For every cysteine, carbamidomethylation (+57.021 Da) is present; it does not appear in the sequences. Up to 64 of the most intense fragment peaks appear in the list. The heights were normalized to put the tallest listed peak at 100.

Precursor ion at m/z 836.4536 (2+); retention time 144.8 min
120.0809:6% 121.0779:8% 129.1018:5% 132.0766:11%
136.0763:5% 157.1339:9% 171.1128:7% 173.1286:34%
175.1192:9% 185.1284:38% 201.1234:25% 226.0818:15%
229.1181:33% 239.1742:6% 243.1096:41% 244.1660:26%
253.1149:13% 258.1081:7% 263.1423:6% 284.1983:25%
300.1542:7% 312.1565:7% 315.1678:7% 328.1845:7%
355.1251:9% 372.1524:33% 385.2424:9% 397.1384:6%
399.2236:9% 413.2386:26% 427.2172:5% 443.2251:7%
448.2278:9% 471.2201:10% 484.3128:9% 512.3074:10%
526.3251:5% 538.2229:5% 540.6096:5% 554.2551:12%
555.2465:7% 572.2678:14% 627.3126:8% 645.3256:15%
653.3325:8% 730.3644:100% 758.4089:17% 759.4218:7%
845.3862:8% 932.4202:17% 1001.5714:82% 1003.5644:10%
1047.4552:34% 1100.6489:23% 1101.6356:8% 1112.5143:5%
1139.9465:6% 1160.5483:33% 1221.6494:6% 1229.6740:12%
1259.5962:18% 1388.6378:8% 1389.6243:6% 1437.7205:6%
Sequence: TVNQEVPVTEFALPK 90%
Chemical formula: C76H122N18O24; Theoretical neutral mass: 1670.8879 Da; Explained intensity: 34%; Observed mass: 1670.893 Da; Residues whose order the peaks leave open: T1-V2, P7-L13, P14-K15
Explained peaks: 244.1660 (y2) | 1001.5714 (y9) | 1100.6489 (y10) | 1229.6740 (y11) | 201.1234 (b2) | 315.1678 (b3) | 443.2251 (b4) | 572.2678 (b5) | 129.1018 (y1-H2O) | 554.2551 (b5-H2O) | 555.2465 (b5-NH3) | 653.3325 (b6-H2O) | 173.1286 (a2) | 372.1524 (int. NQE) | 427.2172 (int. PVTE) | 471.2201 (int. VNQE) | 645.3256 (int. PVTEFA) | 120.0809 (immonium F)

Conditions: Organism(s): Physcomitrium patens. The sample: material: protonema; treatment: low light; mixed genotypes: wild type background (plastid roGFP2 sensor line) and gr1 knockout. Enzyme used for proteolysis: trypsin. Instrument: Q Exactive (fragmentation by HCD).